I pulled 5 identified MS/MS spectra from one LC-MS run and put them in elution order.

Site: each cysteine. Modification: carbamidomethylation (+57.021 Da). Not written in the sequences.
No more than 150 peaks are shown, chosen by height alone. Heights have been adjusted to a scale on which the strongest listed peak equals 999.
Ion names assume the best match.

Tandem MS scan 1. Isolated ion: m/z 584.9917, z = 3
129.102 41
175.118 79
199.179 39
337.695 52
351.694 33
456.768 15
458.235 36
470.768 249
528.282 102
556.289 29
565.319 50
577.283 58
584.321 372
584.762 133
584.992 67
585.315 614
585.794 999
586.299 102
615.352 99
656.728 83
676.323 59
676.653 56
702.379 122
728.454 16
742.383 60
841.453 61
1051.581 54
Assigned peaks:
702.379 b6
175.118 y1
584.992 precursor(3+)
841.453 y8
742.383 y7
1051.581 y10
565.319 b5
458.235 y4
351.694 b6(2+)
Candidates, best first:
1. RGTHLHPLVGNIPEGR [high, 90%]
Calculated monoisotopic mass: 1751.9543 Da | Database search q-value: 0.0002 | Precursor neutral mass: 1751.953 Da

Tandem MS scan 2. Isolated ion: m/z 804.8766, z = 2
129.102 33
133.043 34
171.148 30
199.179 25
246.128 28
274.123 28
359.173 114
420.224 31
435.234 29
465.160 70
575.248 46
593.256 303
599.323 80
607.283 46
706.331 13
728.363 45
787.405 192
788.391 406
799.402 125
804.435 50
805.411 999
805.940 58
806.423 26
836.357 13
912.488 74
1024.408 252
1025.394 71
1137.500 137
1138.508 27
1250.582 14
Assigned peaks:
1024.408 y9
1137.500 y10
359.173 b3
607.283 y5
133.043 Imm-C(cam)
171.148 a2
435.234 y3
1138.508 y10 isotope
1250.582 y11
836.357 y7
Candidates, best first:
1. VVCLLGMNDGDYPR [high, 90%]
Calculated monoisotopic mass: 1607.7436 Da | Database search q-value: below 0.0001 | Precursor neutral mass: 1607.739 Da
Apparently also in the isolation window: LLGANDLLAEGPAGAAR, 2+, precursor 804.94. Ions: y7 599.323, y8 728.363, y9 799.402, y10 912.488

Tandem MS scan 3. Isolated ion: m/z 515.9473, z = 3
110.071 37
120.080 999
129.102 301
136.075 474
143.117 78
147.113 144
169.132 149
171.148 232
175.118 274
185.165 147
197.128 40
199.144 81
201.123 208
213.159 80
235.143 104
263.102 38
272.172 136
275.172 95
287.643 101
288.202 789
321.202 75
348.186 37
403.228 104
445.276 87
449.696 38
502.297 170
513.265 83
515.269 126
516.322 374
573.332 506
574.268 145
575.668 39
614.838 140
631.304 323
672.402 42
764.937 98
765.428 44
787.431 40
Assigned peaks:
120.080 Imm-F
288.202 y2
573.332 y5
175.118 y1
171.148 a2
502.297 y4
403.228 y3
513.265 b5
199.144 b2
672.402 y6
787.431 y7
263.102 internal FD
Candidates, best first:
1. VVQGEVFDVAVDIR [very high, 98%]
Calculated monoisotopic mass: 1544.8199 Da | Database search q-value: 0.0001 | Precursor neutral mass: 1544.820 Da

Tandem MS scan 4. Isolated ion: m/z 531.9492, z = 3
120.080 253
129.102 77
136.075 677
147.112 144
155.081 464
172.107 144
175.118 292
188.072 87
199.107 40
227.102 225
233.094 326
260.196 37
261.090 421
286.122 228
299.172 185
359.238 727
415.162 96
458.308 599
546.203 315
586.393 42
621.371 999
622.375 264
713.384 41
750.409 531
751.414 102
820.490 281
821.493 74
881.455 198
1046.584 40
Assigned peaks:
621.371 y5
359.238 y3
136.075 Imm-Y
458.308 y4
750.409 y6
261.090 internal EM
233.094 internal EM-CO
175.118 y1
622.375 y5 isotope
881.455 y7
299.172 b3
751.414 y6 isotope
713.384 b7
Candidates, best first:
1. QGIITAEMEYVAIR [very high, 99%]
Calculated monoisotopic mass: 1592.8232 Da | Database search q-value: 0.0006 | Precursor neutral mass: 1592.826 Da

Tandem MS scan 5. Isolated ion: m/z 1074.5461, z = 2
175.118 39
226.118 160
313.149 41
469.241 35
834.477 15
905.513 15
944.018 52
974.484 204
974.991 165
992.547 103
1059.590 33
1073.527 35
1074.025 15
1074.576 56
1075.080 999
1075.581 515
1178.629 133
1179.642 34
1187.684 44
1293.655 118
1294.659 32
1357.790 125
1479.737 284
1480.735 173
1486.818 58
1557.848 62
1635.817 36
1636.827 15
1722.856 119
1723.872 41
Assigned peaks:
1479.737 y12
974.484 y17(2+)
1480.735 y12 isotope
974.991 y17(2+) isotope
226.118 internal PQ
1178.629 y10
1722.856 y15
1293.655 y11
992.547 y9
1723.872 y15 isotope
313.149 internal SPQ
175.118 y1
1635.817 y14
469.241 internal PQSGV
1179.642 y10 isotope
1294.659 y11 isotope
1636.827 y14 isotope
834.477 y7
905.513 y8
Candidates, best first:
1. LSPQSGVWDWSAGQFLTLR [very high, 99%]
Calculated monoisotopic mass: 2147.0800 Da | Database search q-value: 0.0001 | Precursor neutral mass: 2147.078 Da

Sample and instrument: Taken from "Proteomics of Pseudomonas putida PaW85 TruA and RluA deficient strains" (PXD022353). The sample under study is from Pseudomonas putida KT2440. Experimental condition: strain: PaW85 (KT2440 isogenic); material: whole cells; genotype: rluA deletion; medium: M9 glucose + casamino acids; time: mid-log phase. The protease used was trypsin. MS/MS acquired on LTQ Orbitrap XL.